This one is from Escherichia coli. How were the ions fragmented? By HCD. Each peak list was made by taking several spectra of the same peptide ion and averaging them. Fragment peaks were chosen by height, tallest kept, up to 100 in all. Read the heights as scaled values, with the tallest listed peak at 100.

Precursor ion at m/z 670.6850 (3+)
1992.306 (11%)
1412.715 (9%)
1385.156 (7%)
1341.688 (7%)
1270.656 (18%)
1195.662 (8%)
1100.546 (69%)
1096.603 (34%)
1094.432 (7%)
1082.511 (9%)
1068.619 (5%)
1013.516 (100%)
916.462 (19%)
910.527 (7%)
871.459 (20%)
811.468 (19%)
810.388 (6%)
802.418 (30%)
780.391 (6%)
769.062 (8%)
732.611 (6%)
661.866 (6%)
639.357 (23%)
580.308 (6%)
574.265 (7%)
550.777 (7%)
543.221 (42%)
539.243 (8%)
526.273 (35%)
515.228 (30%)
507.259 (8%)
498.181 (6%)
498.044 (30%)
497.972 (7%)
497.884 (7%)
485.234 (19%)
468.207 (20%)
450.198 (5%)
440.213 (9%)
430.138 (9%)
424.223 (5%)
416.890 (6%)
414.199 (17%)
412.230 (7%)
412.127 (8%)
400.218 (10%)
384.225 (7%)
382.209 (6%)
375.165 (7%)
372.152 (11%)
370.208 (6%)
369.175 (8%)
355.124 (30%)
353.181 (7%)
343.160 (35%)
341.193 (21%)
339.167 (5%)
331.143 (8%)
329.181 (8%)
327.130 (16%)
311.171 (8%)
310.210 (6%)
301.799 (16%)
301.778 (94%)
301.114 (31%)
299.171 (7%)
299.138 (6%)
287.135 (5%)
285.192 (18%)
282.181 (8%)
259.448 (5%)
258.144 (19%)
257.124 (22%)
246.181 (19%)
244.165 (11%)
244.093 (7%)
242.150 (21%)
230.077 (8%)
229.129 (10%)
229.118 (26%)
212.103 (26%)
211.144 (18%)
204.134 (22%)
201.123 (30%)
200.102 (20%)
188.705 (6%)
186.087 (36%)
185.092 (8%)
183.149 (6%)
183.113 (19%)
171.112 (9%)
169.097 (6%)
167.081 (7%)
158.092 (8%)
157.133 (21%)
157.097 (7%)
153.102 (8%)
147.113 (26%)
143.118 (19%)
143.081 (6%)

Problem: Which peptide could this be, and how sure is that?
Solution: LDNAALAAGISPNYINAHGK, secure, 99%

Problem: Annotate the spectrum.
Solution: 147.113 is y(1), 204.134 is y(2), 341.193 is y(3), 412.230 is y(4), 526.273 is y(5), 639.357 is y(6), 802.418 is y(7), 916.462 is y(8), 1013.516 is y(9), 507.259 is y(9)^2, 1100.546 is y(10), 550.777 is y(10)^2, 1270.656 is y(12), 1341.688 is y(13), 1412.715 is y(14), 229.118 is b(2), 343.160 is b(3), 414.199 is b(4), 485.234 is b(5), 468.207 is b(5)-NH3, 580.308 is b(6)-H2O, 780.391 is b(9)-NH3, 201.123 is a(2), 200.102 is internal-AAG, 242.150 is internal-AGI, 257.124 is internal-NAA, 258.144 is internal-GIS, 299.138 is internal-SPN, 299.171 is internal-INA, 301.114 is internal-DNA, 329.181 is internal-AGIS, 370.208 is internal-NAAL, 372.152 is internal-DNAA, 375.165 is internal-PNY